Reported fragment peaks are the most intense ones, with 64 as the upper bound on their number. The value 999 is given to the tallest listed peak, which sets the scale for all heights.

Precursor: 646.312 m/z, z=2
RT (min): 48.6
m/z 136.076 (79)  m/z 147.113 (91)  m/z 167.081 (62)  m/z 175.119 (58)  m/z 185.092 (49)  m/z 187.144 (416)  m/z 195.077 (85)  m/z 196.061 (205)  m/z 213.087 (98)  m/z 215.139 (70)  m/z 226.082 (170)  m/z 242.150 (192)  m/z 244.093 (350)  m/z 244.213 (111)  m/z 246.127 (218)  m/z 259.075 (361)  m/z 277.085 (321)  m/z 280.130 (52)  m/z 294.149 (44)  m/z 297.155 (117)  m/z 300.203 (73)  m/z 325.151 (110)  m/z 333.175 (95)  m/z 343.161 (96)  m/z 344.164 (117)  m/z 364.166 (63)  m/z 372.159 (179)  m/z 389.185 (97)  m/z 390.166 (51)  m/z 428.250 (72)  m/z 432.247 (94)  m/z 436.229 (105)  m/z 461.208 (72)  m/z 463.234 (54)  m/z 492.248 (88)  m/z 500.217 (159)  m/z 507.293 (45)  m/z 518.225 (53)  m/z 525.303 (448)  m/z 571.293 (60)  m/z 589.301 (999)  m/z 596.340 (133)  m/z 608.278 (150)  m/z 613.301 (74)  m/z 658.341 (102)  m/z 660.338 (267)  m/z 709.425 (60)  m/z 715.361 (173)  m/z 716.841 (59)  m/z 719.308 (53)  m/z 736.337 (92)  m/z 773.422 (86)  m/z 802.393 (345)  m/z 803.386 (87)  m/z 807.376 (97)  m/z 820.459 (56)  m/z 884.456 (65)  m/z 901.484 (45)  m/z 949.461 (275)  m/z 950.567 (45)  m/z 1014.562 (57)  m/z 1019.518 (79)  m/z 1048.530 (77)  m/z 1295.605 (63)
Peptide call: ENVFSGPEVGEK
Certainty: 99%
Modified residues: none | Elemental formula: C56H86N14O21 | Backbone bonds with an ion: 8 of 11 | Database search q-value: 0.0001 | From protein: Alcohol dehydrogenase, putative (EHI_166490, C4M7F5) | Organism: Entamoeba histolytica | Observed mass: 1290.609 Da | Residues whose order the peaks leave open: E1-N2, P7-E8, G10-E11
Ion assignments:
y1	147.113
y3	333.175
y4	432.247
y6	658.341
y7	715.361
y8	802.393
y9	949.461
y10	1048.530
b2	244.093
b3	343.161
b2-H2O	226.082
b3-H2O	325.151
Further peaks fit a co-eluting peptide: EM[Oxidation]IQLAPPTM[Oxidation]K (2+, m/z 645.83): b2 277.085, y2 294.149, b3 390.166, y4 492.248, b4 518.225, y5 589.301, y6 660.338, y7 773.422, y8 901.484, y9 1014.562

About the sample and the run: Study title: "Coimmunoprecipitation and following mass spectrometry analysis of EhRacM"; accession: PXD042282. Biological source: Entamoeba histolytica HM-1:IMSS. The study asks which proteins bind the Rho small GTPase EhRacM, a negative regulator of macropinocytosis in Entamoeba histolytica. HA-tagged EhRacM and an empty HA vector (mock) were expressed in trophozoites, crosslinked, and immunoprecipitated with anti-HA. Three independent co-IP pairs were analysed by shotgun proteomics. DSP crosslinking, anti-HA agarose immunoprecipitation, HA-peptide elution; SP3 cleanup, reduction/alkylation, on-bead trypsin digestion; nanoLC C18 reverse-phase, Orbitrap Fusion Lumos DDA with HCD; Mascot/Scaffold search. The sample: strain: HM-1:IMSS; material: trophozoites; genotype: empty vector (pEhEx-HA mock); treatment: DSP crosslinking; medium: BIS medium; extract: anti-HA co-immunoprecipitation eluate. Digested with trypsin. Note that the instrument was Orbitrap Fusion Lumos.